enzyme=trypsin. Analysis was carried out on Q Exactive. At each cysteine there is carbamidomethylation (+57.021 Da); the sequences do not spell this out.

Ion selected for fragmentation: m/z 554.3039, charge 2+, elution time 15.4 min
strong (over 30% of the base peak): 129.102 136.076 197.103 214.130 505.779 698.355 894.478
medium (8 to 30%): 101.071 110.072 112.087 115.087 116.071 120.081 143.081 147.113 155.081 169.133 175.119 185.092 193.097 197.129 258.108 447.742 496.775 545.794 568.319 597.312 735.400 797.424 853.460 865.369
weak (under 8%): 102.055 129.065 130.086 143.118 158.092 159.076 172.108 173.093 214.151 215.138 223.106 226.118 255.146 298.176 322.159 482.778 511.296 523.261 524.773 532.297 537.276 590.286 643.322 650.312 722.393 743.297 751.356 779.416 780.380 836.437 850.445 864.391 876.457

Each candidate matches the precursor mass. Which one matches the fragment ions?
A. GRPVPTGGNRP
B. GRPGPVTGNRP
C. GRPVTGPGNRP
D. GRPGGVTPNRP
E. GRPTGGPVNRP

Candidate C.

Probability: 0.99
Peak identities: 116.07 y1 | 597.31 y6 | 698.36 y7 | 797.42 y8 | 894.48 y9 | 447.74 y9 2+ | 214.13 b2 | 511.30 b5 | 568.32 b6 | 722.39 b8 | 836.44 b9 | 496.78 b10 2+ | 255.15 y2-NH3 | 523.26 y5-NH3 | 779.42 y8-H2O | 197.10 b2-NH3 | 545.79 precursor-NH3 2+ | 155.08 int. GP | 159.08 int. TG | 169.13 int. PV-CO | 197.13 int. PV | 298.18 int. PVT | 112.09 immonium R-NH3